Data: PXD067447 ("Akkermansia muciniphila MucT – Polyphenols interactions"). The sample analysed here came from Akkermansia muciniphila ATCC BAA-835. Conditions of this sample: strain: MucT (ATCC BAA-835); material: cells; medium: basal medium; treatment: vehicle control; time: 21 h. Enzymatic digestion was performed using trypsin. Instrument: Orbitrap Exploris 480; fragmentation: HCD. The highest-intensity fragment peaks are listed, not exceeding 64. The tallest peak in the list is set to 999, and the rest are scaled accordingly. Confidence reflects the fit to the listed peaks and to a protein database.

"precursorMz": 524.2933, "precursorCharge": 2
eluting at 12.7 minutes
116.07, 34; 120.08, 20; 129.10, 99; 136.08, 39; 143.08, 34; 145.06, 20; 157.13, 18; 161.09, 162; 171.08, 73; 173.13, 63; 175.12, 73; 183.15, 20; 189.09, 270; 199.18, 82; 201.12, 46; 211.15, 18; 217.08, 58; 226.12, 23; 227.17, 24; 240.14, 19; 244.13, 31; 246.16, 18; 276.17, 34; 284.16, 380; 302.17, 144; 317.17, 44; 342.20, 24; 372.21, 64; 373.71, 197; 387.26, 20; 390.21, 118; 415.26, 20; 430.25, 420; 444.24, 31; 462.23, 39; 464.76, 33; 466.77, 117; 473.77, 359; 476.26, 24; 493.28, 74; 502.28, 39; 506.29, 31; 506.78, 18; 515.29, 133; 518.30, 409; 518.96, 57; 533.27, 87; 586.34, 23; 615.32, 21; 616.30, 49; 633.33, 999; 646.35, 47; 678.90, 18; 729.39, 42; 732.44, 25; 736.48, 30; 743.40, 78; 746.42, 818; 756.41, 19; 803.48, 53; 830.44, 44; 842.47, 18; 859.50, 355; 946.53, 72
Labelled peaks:
mz,ion
175.12,y1 +R
276.17,y2 +T
390.21,y3 +N
518.30,y4 +K
633.33,y5 +D
317.17,y5²⁺
746.42,y6 +I
373.71,y6²⁺
859.50,y7 +L
430.25,y7²⁺
946.53,y8 +S
473.77,y8²⁺
189.09,b2 +TS
302.17,b3 +L
415.26,b4 +I
615.32,y5-H2O
616.30,y5-NH3
729.39,y6-NH3
842.47,y7-NH3
464.76,y8-H2O²⁺
171.08,b2-H2O
284.16,b3-H2O
161.09,a2
387.26,a4
515.29,prec-H2O²⁺
173.13,int. SL-CO
199.18,int. LI-CO
201.12,int. SL
227.17,int. LI
244.13,int. DK
342.20,int. LID
Best candidate: TSLIDKNTR
Est. probability: 0.99
Not ruled out: none found
Mods: none
Chemical formula: C43H78N14O16
Calculated monoisotopic mass: 1046.5720 Da
Mass error: +0.0 ppm
Bond coverage: 8 of 8
Source protein: Succinate--CoA ligase [ADP-forming] subunit alpha (sucD, B2UMH4)
Location: 2-10
Taxon: Akkermansia muciniphila
Observed mass: 1046.572 Da
Probably co-isolated: TDSPLASEAR (2+), giving b2 217.08, y2 246.16, y4 462.23, y5 533.27, y6 646.35, y7 743.40, y8 830.44